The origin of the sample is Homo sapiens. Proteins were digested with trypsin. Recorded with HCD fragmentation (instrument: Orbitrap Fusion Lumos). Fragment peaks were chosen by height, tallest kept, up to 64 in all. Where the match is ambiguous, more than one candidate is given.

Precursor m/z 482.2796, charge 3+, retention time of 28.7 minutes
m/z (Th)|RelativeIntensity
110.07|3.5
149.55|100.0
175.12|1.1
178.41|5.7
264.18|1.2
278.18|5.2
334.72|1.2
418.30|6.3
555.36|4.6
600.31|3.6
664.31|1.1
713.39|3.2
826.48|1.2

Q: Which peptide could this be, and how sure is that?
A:
#1 [TMTpro]-LHLINM[Oxidation]VER	0.99

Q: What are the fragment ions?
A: 110.07 H immonium, 175.12 y1, 278.18 b2²⁺, 334.72 b3²⁺, 418.30 b1, 555.36 b2, 600.31 y5-CH4SO, 664.31 y5, 713.39 y6-CH4SO, 826.48 y7-CH4SO

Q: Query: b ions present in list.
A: b1, b2 and b3.

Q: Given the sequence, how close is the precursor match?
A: The error is -1.6 ppm, given a calculated m/z of 482.2804.

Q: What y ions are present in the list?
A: y1 and y5.

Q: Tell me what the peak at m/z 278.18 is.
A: m/z: 278.18 | Ion: b2²⁺ | Description: the first 2 residues (LH), charge 2+